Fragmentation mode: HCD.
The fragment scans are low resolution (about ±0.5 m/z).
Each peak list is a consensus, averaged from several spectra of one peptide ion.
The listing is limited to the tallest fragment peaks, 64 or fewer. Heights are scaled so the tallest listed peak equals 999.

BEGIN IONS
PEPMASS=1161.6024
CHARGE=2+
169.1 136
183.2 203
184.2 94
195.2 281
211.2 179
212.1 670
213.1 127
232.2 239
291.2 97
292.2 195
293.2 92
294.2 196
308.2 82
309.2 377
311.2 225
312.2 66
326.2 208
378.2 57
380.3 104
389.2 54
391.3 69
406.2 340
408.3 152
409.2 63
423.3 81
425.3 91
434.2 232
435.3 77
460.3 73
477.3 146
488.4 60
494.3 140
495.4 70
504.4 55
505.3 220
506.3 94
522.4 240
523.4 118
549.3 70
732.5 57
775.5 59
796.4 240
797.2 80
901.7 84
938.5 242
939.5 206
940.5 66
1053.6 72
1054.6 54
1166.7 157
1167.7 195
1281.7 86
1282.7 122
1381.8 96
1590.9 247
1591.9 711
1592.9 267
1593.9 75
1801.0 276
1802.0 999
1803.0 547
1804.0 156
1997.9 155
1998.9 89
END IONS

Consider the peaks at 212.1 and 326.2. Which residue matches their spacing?
The distance between the peaks is 114.1, which fits the residue mass of asparagine (N), 114.0.

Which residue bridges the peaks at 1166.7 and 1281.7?
The interval measures 115.0 and matches aspartate (D), residue mass 115.0.

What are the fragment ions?
232.2 y2 +GR | 434.2 y4 +SD | 549.3 y5 +D | 775.5 y7 +LI | 938.5 y8 +Y | 1053.6 y9 +D | 1166.7 y10 +I | 1281.7 y11 +D | 1590.9 y14 +PLV | 1801.0 y16 +PI | 212.1 b2 +NP | 326.2 b3 +N | 423.3 b4 +P | 522.4 b5 +V | 732.5 b7 +PI | 195.2 b2-NH3 | 308.2 b3-H2O | 309.2 b3-NH3 | 406.2 b4-NH3 | 504.4 b5-H2O | 505.3 b5-NH3 | 494.3 a5 | 435.3 y4 isotope | 506.3 b5-NH3 isotope | 1054.6 y9 isotope

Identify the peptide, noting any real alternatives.
NPNPVPIPLVDIDYLIDSDGR - very strong

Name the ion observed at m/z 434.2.
m/z 434.2 is labelled y4, which refers to the last 4 residues (SDGR), charge 1+.

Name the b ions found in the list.
b2, b3, b4, b5 and b7.